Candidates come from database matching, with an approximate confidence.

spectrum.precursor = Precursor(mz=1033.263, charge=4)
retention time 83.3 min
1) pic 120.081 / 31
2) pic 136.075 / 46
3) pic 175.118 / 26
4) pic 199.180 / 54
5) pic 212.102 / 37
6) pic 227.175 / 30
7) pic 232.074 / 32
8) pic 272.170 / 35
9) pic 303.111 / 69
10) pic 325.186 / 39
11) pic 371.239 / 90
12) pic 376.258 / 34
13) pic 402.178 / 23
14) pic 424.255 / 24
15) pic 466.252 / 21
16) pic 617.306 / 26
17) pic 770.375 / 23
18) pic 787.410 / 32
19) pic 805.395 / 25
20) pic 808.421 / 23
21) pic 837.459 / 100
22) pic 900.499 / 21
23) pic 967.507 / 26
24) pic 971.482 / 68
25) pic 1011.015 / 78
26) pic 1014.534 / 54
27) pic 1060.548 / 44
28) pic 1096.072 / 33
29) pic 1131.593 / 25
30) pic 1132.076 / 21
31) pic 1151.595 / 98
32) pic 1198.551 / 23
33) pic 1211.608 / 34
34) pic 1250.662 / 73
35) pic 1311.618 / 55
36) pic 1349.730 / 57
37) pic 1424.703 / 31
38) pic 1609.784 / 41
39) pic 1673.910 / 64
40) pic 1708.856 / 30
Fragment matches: 175.118 y1, 272.170 y2, 371.239 y3, 617.306 y5, 787.410 y7, 900.499 y8, 1014.534 y9, 1151.595 y10, 1250.662 y11, 1349.730 y12, 1673.910 y15, 837.459 y15++, 967.507 y17++, 1011.015 y18++, 1060.548 y19++, 1096.072 y20++, 1131.593 y21++, 1211.608 y22++, 227.175 b2, 808.421 b7, 971.482 b8, 1311.618 b12, 1424.703 b13, 1609.784 b16, 805.395 b16++, 1708.856 b17, 199.180 a2, 212.102 int. PN, 232.074 int. C(+57.02)A, 303.111 int. C(+57.02)AA, 325.186 int. PNI, 402.178 int. AVC(+57.02)A, 424.255 int. PNIV, 136.075 imm(Y)
Top hit: IITVEDHYPEGGIGGAVC(+57.02)AAVSMEPNIVVHNLAVMDVPR (confidence 99%)
Modified residues: carbamidomethylation on C18
Theoretical neutral mass: 4129.0435 Da
Protein match: Transketolase-like protein 1 (Tktl1, Q99MX0)
Protein positions: 529-567
Protein's organism: Mus musculus
Order taken from the database: T3-H7, P9-G12, G14-A16, M23-E24, P25-I27, A33-V34, M35-D36

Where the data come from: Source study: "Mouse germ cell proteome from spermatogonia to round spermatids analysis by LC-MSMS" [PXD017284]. Sample organism: Mus musculus. Protein digestion was performed with trypsin. Acquired on Q Exactive HF with HCD.